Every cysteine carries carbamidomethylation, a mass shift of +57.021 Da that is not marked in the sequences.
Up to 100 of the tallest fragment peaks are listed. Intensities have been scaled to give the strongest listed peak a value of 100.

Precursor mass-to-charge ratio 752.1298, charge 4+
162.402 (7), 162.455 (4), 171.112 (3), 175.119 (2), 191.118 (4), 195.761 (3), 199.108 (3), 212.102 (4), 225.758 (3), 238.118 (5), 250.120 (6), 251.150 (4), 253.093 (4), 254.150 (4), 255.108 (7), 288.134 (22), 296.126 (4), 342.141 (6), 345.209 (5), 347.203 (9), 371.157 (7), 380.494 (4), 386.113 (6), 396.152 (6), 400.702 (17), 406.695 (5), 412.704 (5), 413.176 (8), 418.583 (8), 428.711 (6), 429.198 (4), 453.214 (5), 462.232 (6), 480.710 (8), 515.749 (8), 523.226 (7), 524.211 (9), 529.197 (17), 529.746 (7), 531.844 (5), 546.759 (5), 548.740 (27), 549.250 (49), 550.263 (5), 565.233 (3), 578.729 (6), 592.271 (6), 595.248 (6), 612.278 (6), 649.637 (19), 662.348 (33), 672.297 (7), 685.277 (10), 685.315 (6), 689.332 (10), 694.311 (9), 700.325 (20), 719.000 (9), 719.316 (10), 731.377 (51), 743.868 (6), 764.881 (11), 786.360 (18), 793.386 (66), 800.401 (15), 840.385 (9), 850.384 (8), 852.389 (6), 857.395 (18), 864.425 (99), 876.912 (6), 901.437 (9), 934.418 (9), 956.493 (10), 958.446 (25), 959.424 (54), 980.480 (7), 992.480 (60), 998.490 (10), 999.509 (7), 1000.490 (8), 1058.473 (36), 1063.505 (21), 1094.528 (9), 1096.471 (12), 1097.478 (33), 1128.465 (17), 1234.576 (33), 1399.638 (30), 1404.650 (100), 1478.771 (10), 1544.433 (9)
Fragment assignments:
- y3 +PTK, 345.209
- y5 +SC, 592.271
- y7 +GH, 786.360
- y8 +A, 857.395
- y8^2+, 429.198
- y9 +T, 958.446
- y13, 1399.638
- y13^2+, 700.325
- y18^2+, 956.493
- b4, 453.214
- b6 +HV, 689.332
- b7 +Y, 852.389
- b9 +LE, 1094.528
- b13, 1478.771
- b11-18, 1234.576
Ranked matches:
#1 LSDHHVYLEGTLLKPNMVTAGHSCPTK [high]
Mods: only the fixed ones | Elemental formula: C131H209N37O40S2 | Bonds covered: 11 of 26 | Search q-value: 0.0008 | Neutral mass: 3004.490 Da | Specificity: one end was not made by the enzyme

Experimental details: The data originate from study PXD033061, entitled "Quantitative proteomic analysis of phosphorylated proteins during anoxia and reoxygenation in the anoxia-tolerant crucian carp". organism=Carassius carassius. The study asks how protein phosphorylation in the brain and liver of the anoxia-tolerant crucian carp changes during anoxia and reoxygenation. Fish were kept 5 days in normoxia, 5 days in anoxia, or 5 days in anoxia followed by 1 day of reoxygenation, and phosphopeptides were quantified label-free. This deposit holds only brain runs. The sample: material: brain; extract: phosphopeptides (TiO2 enrichment). The protein sample was treated with trypsin for digestion. The mass spectrometer was Q Exactive.